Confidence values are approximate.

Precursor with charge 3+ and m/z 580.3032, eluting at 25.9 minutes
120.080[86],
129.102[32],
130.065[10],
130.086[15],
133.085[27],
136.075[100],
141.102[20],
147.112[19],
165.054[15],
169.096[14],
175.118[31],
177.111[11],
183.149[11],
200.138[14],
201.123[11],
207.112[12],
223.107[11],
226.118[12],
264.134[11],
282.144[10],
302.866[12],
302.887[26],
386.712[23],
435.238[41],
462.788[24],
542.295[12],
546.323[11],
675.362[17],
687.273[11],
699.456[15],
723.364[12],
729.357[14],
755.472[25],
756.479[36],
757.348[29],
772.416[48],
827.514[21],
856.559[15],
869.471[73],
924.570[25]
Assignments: 120.080 [immonium F] | 869.471 [y8] | 772.416 [y7] | 435.238 [y8^2+] | 129.102 [y1-H2O] | 757.348 [b7] | 386.712 [y7^2+] | 147.112 [y1] | 675.362 [y6] | 130.086 [y1-NH3] | 729.357 [a7] | 542.295 [int. PPSFL] | 546.323 [y5] | 264.134 [int. PPS-H2O] | 282.144 [int. PPS]
Best candidate: QEAPPSFLPPEASQLK [high]
Chemical formula: C79H123N19O25; Calculated mass: 1737.8938 Da; Precursor mass error: -3.4 ppm; Backbone bonds with an ion: 6 of 15; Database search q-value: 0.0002; Order taken from the database: Q1-F7, A12-L15

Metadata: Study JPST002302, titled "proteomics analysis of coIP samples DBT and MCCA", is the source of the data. Biological source: Mus musculus. The sample: treatment: anti-DBT antibody pull-down. Protease for the digest: trypsin. The fragmentation method was HCD, and the measurements were made on Q Exactive.